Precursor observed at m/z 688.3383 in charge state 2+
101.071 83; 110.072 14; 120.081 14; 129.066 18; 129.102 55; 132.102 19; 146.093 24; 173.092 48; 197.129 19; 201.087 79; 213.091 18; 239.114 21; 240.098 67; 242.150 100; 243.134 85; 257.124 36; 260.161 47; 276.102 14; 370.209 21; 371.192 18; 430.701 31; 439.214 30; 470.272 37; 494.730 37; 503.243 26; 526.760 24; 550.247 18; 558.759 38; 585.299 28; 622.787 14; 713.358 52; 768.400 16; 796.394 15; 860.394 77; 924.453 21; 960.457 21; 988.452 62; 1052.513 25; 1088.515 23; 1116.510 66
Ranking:
- AEIRDQM[Oxidation]QQQL - almost certain, 99%
Mods: oxidation on M7 | Mass error: +4.3 ppm | Cleavages seen: 8 of 10 | Protein: Lamin-B1 (LMNB1, P20700) | Location: 347-357 | Neutral mass: 1374.662 Da
Labelled peaks:
| m/z | ion |
|---|---|
| 132.102 | y1+ |
| 260.161 | y2+ |
| 201.087 | b2+ |
| 470.272 | b4+ |
| 585.299 | b5+ |
| 713.358 | b6+ |
| 860.394 | b7+ |
| 430.701 | b7++ |
| 988.452 | b8+ |
| 494.730 | b8++ |
| 1116.510 | b9+ |
| 558.759 | b9++ |
| 622.787 | b10++ |
| 242.150 | y2-H2O+ |
| 243.134 | y2-NH3+ |
| 370.209 | y3-H2O+ |
| 371.192 | y3-NH3+ |
| 796.394 | b7-CH4SO+ |
| 924.453 | b8-CH4SO+ |
| 1052.513 | b9-CH4SO+ |
| 550.247 | b9-NH3++ |
| 173.092 | a2+ |
| 960.457 | a8+ |
| 1088.515 | a9+ |
| 257.124 | QQ internal |
| 276.102 | QM[Oxidation] internal |
| 101.071 | imm(Q) |

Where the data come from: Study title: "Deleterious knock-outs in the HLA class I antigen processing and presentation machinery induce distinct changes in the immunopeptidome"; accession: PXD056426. Organism(s): Homo sapiens. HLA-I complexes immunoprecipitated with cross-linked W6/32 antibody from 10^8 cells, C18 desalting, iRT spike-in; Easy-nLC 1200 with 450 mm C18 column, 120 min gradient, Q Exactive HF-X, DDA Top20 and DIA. Was there a digestion step? No, the peptides were measured without protease treatment. The data were collected using HCD fragmentation.